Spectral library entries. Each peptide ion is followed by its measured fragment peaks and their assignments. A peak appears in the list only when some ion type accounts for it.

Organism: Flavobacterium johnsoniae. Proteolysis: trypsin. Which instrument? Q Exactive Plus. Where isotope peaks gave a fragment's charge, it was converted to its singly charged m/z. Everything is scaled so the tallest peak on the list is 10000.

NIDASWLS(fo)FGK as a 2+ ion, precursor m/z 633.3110
[88.040,1516] = imm(D)
[120.081,5288] = imm(F)
[129.102,2269] = y1-18
[130.086,831] = y1-17
[141.065,186] = internal AS-18
[147.113,1240] = y1
[159.077,394] = internal AS
[159.091,1576] = imm(W)
[187.071,279] = internal DA
[187.107,348] = y2-17
[200.139,10000] = a2
[201.123,824] = internal ID-28
[204.134,553] = y2
[211.107,212] = b2-17
[228.134,1887] = b2
[229.118,875] = internal ID
[343.161,840] = b3
[351.203,797] = y3
[448.219,303] = y4-18
[466.226,766] = y4
[579.312,1093] = y5
[852.419,1279] = y7
[923.457,665] = y8
[1038.487,5352] = y9
Confidence: 90%